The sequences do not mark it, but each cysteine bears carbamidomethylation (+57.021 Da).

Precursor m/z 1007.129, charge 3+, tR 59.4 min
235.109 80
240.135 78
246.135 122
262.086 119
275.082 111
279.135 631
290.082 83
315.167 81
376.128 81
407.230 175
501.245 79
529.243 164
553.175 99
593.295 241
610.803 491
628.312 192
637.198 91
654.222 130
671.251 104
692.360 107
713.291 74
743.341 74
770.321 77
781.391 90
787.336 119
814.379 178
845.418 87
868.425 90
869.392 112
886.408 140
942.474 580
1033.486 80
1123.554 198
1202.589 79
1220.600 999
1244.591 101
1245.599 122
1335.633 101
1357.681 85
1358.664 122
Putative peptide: VVCENGAGVFITCNYDPPGNYVGEKPY (confidence 0.90)
Modified residues: only the fixed ones; Monoisotopic mass: 3018.3528 Da; Backbone bonds with an ion: 10 of 26; Observed mass: 3018.365 Da; Residues whose order the peaks leave open: V1-G8, I11-Y15, P18-Y21, G23-E24, P26-Y27
Ion assignments:
1220.600	y11+
279.135	y2+
610.803	y11++
593.295	y5+
1123.554	y10+
628.312	int(PPGNYV)
407.230	y3+
529.243	int(PPGNY)
886.408	b9+
787.336	b8+
262.086	int(TC)
869.392	b9-NH3+
275.082	int(CN)
692.360	y6+
1335.633	y12+
553.175	int(CNYD)
290.082	int(CE)
376.128	int(TCN)
315.167	int(GEK)
1033.486	b10+
1202.589	y11-H2O+
770.321	b8-NH3+
713.291	b7-NH3+

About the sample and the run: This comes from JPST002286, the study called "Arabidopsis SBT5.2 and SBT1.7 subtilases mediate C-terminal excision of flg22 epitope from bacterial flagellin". Experimental condition: organism: Arabidopsis thaliana; strain: Columbia; material: submerged culture medium; genotype: wild type; medium: B5 liquid medium with 1% sucrose; extract: Lys-C/trypsin digest. The proteins had been digested by trypsin. Which instrument and fragmentation? Q Exactive and HCD.